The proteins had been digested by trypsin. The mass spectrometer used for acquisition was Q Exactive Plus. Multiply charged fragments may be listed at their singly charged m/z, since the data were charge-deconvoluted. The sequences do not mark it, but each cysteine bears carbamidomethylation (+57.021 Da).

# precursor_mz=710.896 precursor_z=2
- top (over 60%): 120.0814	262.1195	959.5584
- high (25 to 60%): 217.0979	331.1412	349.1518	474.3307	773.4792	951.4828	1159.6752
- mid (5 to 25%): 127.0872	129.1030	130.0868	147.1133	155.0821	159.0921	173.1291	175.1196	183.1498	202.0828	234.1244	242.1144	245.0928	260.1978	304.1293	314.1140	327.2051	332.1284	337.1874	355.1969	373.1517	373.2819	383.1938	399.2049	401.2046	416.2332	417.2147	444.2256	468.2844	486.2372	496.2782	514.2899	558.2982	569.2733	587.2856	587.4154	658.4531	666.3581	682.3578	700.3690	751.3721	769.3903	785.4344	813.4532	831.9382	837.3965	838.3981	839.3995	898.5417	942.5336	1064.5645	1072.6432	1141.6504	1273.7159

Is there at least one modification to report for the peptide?
No, none.

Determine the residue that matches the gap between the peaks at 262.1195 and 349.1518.
A gap of 87.0323 fits serine (S), residue mass 87.0320.

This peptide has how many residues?
A total of 12 residues.

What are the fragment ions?
147.11,y1
260.20,y2
373.28,y3
474.33,y4
587.42,y5
658.45,y6
773.48,y7
959.56,y8
1072.64,y9
1159.68,y10
1273.72,y11
262.12,b2
349.15,b3
129.10,y1-H2O
130.09,y1-NH3
942.53,y8-NH3
245.09,b2-NH3
331.14,b3-H2O
332.13,b3-NH3
444.23,b4-H2O
234.12,a2
202.08,NS internal
373.15,WDA internal
401.20,DAIT internal
486.24,LWDA internal
120.08,imm. F
159.09,imm. W

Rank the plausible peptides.
FNSLWDAITLIK [confident, 99%]

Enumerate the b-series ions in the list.
b2 and b3.

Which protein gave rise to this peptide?
Glycosyltransferase family 9 protein (HWQ14_04115, A0A7H8UDS7), residues 271 to 282.

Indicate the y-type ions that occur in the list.
y1, y2, y3, y4, y5, y6, y7, y8, y9, y10 and y11.

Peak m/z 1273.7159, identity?
m/z 1273.7159 is due to y11, that is, the last 11 residues (NSLWDAITLIK), charge 1+.